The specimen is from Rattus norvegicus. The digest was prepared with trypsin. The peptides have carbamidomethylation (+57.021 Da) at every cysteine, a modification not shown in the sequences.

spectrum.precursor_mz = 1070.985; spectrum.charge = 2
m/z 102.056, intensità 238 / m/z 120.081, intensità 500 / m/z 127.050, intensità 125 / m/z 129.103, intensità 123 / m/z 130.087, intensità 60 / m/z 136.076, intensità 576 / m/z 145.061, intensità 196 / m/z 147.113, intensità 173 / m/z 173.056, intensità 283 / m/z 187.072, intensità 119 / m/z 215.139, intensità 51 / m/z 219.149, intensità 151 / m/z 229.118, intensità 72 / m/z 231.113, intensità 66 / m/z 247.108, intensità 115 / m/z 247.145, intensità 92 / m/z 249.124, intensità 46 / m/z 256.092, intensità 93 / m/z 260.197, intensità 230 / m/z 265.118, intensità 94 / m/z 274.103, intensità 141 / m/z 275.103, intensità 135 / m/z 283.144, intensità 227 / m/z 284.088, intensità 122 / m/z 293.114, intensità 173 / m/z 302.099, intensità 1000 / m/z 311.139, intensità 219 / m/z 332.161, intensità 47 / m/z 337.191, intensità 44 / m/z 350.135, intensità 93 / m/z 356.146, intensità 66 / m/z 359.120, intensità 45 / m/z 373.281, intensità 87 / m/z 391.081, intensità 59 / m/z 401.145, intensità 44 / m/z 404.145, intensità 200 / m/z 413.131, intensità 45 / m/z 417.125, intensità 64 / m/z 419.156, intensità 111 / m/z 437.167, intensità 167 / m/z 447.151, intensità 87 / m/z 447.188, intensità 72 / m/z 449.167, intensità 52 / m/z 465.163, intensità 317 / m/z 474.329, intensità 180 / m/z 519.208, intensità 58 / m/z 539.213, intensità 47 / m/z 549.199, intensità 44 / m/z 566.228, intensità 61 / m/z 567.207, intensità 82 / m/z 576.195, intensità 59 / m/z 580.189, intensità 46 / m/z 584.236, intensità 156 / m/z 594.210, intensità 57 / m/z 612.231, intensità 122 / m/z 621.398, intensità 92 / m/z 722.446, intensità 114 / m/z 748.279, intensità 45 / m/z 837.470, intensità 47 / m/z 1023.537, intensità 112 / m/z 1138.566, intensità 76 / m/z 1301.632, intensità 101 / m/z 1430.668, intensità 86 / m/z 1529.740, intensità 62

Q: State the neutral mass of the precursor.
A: 2139.955 Da = 2 × (m/z − 1.00728).

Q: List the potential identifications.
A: DGEYFVEYDGEN[+0.9840]TFTILK [99%]

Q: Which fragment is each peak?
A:
E immonium: 102.056
F immonium: 120.081
y1-H2O: 129.103
y1-NH3: 130.087
Y immonium: 136.076
a2: 145.061
y1: 147.113
b2: 173.056
GE internal: 187.072
TI internal: 215.139
FV-CO internal: 219.149
VE internal: 229.118
TF-H2O internal: 231.113
FV internal: 247.145
TF internal: 249.124
y2: 260.197
EY-CO internal: 265.118
a3: 274.103
EY-H2O internal: 275.103
YF-CO internal: 283.144
b3-H2O: 284.088
EY internal: 293.114
b3: 302.099
YF internal: 311.139
GEY internal: 350.135
y3: 373.281
DGEN[+0.9840] internal: 417.125
a4: 437.167
b4-H2O: 447.151
b4: 465.163
y4: 474.329
a5: 584.236
b5: 612.231
y5: 621.398
y6: 722.446
y7: 837.470
y9: 1023.537
y10: 1138.566
y11: 1301.632
y12: 1430.668
y13: 1529.740

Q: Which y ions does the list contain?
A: y1, y2, y3, y4, y5, y6, y7, y9, y10, y11, y12 and y13.

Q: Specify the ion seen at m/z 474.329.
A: m/z 474.329 is labelled y4, which refers to the last 4 residues (TILK), charge 1+.

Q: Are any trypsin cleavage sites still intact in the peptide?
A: No.